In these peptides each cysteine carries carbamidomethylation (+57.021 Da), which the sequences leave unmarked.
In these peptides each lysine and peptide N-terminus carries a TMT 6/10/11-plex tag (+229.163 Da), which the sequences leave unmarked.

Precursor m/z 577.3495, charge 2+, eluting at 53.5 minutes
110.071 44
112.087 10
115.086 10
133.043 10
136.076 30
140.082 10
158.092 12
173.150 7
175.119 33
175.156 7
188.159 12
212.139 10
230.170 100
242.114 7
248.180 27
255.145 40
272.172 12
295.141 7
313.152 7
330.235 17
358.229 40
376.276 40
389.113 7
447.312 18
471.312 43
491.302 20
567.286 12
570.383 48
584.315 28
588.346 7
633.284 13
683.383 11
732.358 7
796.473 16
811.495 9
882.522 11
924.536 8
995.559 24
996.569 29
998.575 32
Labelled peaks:
m/z 175.119: y1
m/z 272.172: y2
m/z 584.315: y6
m/z 796.473: y8
m/z 358.229: b1
m/z 570.383: b3
m/z 811.495: b6
m/z 882.522: b7
m/z 158.092: y1-NH3
m/z 255.145: y2-NH3
m/z 567.286: y6-NH3
m/z 330.235: a1
m/z 242.114: internal PGS
m/z 313.152: internal PGSA
m/z 112.087: Imm-R-NH3
m/z 230.170: tag ion
Possible identities:
#1 QVIPGSAPR (prob. 80%)
#2 QIVPGSAPR (prob. 20%)

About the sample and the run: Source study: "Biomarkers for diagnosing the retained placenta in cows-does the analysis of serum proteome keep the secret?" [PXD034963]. Source species: Bos taurus. The sample: material: serum; time: 12-24 h after calving; mixed groups: retained placenta and physiologic puerperium samples plus pooled internal standard. Protease used: trypsin. MS/MS acquired on Q Exactive.